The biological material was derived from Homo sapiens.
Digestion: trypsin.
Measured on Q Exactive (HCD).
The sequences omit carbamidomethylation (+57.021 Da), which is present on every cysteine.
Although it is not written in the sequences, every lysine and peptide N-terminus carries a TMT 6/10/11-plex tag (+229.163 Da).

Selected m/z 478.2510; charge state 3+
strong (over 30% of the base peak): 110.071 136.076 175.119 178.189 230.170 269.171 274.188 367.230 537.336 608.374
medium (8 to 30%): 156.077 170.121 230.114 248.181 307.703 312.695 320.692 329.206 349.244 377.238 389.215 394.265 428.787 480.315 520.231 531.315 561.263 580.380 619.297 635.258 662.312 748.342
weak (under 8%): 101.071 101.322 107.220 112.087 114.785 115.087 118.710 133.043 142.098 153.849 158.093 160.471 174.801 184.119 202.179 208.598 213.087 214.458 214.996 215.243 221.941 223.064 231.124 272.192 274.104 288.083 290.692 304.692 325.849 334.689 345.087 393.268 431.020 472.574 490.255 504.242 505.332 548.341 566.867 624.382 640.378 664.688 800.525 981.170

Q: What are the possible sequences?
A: HLGAYTGDDVR (prob. 0.99)

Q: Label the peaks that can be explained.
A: 110.071 (imm(H)), 112.087 (imm(R-17)), 136.076 (imm(Y)), 158.093 (y1-17), 175.119 (y1), 184.119 (b1(2+)), 230.170 (whole tag), 269.171 (b3(2+)), 274.104 (TGD internal), 274.188 (y2), 288.083 (GDD internal), 304.692 (b4(2+)), 367.230 (b1), 389.215 (y3), 472.574 (precursor-17(3+)), 480.315 (b2), 504.242 (y4), 537.336 (b3), 561.263 (y5), 580.380 (a4), 608.374 (b4), 662.312 (y6)

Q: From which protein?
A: Tryptase beta-2 (TPSB2, P20231), residues 193 to 203; the same sequence is also encoded elsewhere (other genes: 1).